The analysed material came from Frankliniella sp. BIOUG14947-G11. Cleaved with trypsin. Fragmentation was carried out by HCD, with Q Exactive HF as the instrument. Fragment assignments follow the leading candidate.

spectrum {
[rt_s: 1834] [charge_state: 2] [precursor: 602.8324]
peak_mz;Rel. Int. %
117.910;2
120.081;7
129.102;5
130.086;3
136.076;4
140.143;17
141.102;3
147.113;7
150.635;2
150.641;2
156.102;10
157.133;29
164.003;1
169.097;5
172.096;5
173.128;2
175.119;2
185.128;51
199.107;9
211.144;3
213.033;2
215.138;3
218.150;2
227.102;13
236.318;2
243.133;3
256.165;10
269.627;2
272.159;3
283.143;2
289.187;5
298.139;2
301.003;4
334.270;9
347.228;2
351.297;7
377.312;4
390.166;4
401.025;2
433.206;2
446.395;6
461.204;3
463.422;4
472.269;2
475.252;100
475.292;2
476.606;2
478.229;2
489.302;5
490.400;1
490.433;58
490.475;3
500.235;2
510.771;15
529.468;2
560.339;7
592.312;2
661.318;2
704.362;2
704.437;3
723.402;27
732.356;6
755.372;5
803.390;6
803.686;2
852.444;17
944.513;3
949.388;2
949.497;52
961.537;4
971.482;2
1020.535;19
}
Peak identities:
mz,ion
475.25,y8 2+
949.50,y8
185.13,b2
157.13,a2
723.40,y6
1020.54,y9
852.44,y7
510.77,y9 2+
227.10,int PE
256.17,b3
199.11,int PE-CO
560.34,y5
147.11,y1
732.36,int PEYAK[Lactyl]A
129.10,y1-H2O
489.30,y4
289.19,y3
169.10,int AP
390.17,int PEY
136.08,imm Y
461.20,int APEY
141.10,int AP-CO
130.09,y1-NH3
272.16,y3-NH3
661.32,int PEYAK[Lactyl]
298.14,int APE
218.15,y2
Plausible peptides: {"ALAPEYAK[Lactyl]AAK": "fairly confident, 90%"}
Mass error: +0.3 ppm | Intensity explained: 66% | Bond coverage: 9 of 10 | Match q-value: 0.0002 | Measured neutral mass: 1203.650 Da